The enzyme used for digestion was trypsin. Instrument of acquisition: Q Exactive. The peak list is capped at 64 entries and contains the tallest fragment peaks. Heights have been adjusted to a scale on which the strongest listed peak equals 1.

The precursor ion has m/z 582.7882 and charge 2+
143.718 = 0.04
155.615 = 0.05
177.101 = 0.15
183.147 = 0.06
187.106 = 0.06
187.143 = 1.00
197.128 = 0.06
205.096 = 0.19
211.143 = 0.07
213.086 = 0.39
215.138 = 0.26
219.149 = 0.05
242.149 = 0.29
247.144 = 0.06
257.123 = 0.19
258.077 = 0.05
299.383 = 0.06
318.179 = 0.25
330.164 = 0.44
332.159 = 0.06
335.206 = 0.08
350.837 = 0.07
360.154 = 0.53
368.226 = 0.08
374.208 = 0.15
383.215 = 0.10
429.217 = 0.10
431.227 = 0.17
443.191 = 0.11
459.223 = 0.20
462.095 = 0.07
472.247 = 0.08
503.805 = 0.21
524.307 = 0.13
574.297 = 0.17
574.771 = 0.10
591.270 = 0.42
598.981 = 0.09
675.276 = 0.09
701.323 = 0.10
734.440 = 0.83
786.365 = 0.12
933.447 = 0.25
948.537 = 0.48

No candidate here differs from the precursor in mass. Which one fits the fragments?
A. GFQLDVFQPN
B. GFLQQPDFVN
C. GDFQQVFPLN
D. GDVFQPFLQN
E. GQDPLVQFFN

Candidate B. A count of matched b and y ions gives 1 for A, 6 for B, 0 for C, 1 for D and 0 for E.

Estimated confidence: confident
Identified fragments: 177.101 is a2 | 205.096 is b2 | 318.179 is b3 | 360.154 is internal-PDF | 429.217 is b4-17 | 459.223 is internal-PDFV | 574.297 is b5 | 591.270 is y5 | 701.323 is y6-18 | 786.365 is b7 | 933.447 is b8